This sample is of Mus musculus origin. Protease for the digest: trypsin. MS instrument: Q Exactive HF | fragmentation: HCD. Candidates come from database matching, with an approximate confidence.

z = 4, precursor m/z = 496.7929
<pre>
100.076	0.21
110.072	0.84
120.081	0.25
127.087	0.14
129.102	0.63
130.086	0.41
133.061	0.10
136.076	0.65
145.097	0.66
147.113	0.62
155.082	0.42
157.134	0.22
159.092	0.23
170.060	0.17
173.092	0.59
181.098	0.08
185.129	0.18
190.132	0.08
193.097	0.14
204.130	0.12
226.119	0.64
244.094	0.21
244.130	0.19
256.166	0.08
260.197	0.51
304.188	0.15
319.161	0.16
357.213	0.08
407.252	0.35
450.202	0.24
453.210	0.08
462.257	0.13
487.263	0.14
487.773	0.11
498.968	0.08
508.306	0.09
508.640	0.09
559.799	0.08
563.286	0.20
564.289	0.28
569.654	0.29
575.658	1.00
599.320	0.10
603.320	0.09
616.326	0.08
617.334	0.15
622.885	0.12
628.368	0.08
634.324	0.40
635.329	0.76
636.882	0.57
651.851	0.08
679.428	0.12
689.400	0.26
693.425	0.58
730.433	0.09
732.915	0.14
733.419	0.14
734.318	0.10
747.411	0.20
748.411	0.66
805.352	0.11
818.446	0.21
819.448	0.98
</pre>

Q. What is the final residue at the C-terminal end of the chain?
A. That is lysine (K).

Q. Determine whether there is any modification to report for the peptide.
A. None.

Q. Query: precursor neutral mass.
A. M = (m/z − 1.00728) × 4 = 1983.142 Da.

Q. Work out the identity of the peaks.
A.
147.113	y1 +K
260.197	y2 +L
462.257	y4 +SD
599.320	y5 +H
689.400	y12 2+
732.915	y13 2+ +S
407.252	b3 +RLH
204.130	b3 2+
304.188	b5 2+ +LS
636.882	b11 2+
693.425	b12 2+ +L
508.306	b13 3+ +H
575.658	b15 3+ +SD
129.102	y1-H2O
130.086	y1-NH3
357.213	y3-H2O
127.087	b2-NH3 2+
628.368	b11-NH3 2+
453.210	internal LHSD
110.072	imm H
508.640	b13 3+ 13C
733.419	y13 2+ 13C

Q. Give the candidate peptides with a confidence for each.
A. RLHLSPVRLAELHSDLK (firm)
Likely interfering peptide: ATALAIMGDK (2+), giving b2 173.092, b3 244.130, y3 319.161, y4 450.202, y5 563.286, y6 634.324, y7 747.411, y8 818.446